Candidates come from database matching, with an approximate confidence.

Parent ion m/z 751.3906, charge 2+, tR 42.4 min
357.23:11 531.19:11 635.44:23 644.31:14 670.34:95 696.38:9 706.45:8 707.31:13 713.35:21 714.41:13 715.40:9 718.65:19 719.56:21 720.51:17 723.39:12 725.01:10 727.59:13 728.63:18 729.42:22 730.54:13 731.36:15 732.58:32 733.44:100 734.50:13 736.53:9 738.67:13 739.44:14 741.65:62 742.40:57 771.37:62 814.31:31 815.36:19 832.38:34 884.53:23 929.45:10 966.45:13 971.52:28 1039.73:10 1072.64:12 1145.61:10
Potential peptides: {"DVTNTSLTPSEPIK": 0.99}
PTMs: none
Calculated mass: 1500.7672 Da
Cleavages seen: 8 of 13
From protein: Pyruvate:ferredoxin oxidoreductase (pfo, Q183B6)
Location: 397-410
Protein's organism: Clostridioides difficile
Observed mass: 1500.767 Da
Order not fixed by the main ion series: D1-V2, T3-N4, S10-E11, P12-K14
Assigned peaks:
357.23,y3+
531.19,b5+
644.31,y12++
670.34,y6+
713.35,b7-H2O+
731.36,b7+
742.40,prec-H2O++
771.37,y7+
814.31,b8-H2O+
832.38,b8+
884.53,y8+
929.45,b9+
971.52,y9+
1072.64,y10+
1145.61,b11+

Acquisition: Sample source (organism): Clostridioides difficile 630. Experimental condition: strain: 630Δerm; material: cells; extract: cytosolic protein fraction; medium: brain heart infusion (BHI) complex medium; time: early stationary phase; internal standard: 15N-labelled cells grown on 15N-CDCM. The digest was prepared with trypsin. Spectra were acquired by CID fragmentation; the instrument was LTQ Orbitrap Velos. MS2 resolution: low (0.5 m/z tolerance).